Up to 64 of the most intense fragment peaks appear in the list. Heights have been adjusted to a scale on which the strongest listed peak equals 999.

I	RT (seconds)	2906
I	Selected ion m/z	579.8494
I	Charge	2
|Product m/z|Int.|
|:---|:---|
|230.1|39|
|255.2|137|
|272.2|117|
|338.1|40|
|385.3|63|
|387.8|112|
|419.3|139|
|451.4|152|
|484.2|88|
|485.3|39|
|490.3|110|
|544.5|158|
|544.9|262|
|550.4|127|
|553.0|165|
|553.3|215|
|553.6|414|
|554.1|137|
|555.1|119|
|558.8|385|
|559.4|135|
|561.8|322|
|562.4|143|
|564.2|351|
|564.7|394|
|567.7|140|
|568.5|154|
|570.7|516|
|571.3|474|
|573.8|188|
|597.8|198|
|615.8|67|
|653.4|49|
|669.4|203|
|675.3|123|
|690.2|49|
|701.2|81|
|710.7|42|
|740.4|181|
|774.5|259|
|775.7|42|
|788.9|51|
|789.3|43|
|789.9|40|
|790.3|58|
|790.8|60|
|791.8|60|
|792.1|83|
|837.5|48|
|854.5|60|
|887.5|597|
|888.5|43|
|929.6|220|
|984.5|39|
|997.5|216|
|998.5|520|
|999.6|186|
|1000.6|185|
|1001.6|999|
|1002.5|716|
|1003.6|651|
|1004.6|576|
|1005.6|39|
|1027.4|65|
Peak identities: 887.5 is b6 | 570.7 is parent-18^2+ | 774.5 is b5 | 669.4 is y6 | 740.4 is y7 | 419.3 is b1 | 255.2 is y2-17 | 675.3 is b4 | 272.2 is y2 | 490.3 is b2 | 484.2 is y4 | 385.3 is y3 | 888.5 is b6 13C | 984.5 is b7
Proposed sequence: [TMTpro]-NAGQVLPR
ID confidence: 99%
Mods: a TMTpro tag on the N-terminus
Calculated mass: 1157.6841 Da
Matched intensity: 21%
Cleavages seen: 6 of 7
Protein match: Tricarboxylate transport transcriptional regulator TctD (KY5_5541c, A0A291QFS0)
Residues: 188-195
Organism: Streptomyces formicae
Observed mass: 1157.684 Da
Residues whose order the peaks leave open: G3-Q4

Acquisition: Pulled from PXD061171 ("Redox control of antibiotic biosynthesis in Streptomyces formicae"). The sample was obtained from Streptomyces formicae. The sample: material: whole-cell biomass; medium: SFM agar; time: 5 days growth. Cleaved with trypsin. Instrument: Orbitrap Eclipse (fragmentation by CID). MS2 resolution: low (0.5 m/z tolerance).